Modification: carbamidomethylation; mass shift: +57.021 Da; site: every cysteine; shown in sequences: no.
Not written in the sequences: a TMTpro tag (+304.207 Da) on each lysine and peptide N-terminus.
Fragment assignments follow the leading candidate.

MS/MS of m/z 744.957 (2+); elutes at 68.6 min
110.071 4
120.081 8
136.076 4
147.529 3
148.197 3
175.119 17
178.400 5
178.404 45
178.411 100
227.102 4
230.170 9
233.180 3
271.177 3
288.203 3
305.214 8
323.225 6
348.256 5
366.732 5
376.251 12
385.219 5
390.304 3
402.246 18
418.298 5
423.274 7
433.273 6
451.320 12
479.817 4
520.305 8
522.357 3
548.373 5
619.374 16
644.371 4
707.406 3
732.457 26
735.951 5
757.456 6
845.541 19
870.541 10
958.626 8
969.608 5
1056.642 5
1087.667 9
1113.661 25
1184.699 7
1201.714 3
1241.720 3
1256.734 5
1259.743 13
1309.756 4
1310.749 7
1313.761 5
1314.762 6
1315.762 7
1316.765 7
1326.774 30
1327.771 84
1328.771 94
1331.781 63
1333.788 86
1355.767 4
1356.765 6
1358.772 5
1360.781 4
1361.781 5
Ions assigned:
732.457	b(5)
1113.661	y(10)
845.541	b(6)
402.246	y(3)
175.119	y(1)
619.374	b(4)
376.251	b(1)
870.541	y(7)
1087.667	b(8)
520.305	b(3)
958.626	b(7)
305.214	whole tag
757.456	y(6)
433.273	b(2)
385.219	y(3)-NH3
735.951	precursor-H2O++
1056.642	y(9)
348.256	a(1)
969.608	y(8)
644.371	y(5)
1201.714	b(9)
271.177	y(2)-NH3
288.203	y(2)
Match: AGSVILLENLR
Chance of being right: 0.99
Alternative assignments: -
Modified residues: only the fixed ones
Molecular formula: C60[13C]7H118N16[15N]2O19
Calculated monoisotopic mass: 1487.8996 Da
From protein: Phosphoglycerate kinase 1 (PGK1, P00558)
Position in protein: 113-123
Species: Homo sapiens
Precursor neutral mass: 1487.899 Da
Residues the ladder does not order: none

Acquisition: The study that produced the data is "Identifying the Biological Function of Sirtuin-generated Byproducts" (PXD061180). The sample originates from Homo sapiens. Experimental condition: strain: HCT116; material: cell lysate; extract: soluble fraction after 48-58 °C heat gradient; multiplexed treatments: water control, O-acetyl-ADP-ribose, ADP-ribose, nicotinamide, NAD, AMP (1 mM each). Proteolytic enzyme: trypsin. Acquisition details: instrument Orbitrap Fusion Lumos, fragmentation HCD.